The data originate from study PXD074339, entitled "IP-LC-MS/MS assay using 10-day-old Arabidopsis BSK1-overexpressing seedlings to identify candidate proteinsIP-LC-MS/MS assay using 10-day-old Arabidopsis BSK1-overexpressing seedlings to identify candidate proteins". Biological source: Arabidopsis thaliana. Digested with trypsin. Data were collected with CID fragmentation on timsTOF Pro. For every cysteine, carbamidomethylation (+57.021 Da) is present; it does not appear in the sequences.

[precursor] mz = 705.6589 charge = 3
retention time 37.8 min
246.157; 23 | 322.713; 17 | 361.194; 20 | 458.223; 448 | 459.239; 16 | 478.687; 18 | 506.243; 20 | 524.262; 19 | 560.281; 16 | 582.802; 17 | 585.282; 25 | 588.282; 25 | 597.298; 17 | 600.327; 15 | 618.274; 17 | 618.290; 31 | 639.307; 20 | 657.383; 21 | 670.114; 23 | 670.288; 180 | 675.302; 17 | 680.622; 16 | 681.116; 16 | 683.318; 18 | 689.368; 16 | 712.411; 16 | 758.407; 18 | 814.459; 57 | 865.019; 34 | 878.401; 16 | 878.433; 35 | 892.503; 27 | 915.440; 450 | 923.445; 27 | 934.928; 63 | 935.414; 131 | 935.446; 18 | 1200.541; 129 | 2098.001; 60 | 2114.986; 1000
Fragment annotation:
246.157 → y2
915.440 → y8
458.223 → y8^2
506.243 → b4
1200.541 → b10
935.414 → b16^2
2114.986 → parent
670.288 → int. PRDADD
Likeliest peptide: RDYAFVEFGDPRDADDAR
How sure: about even, 60%
Could also be: none of these (about even, 40%)
Measured neutral mass: 2113.955 Da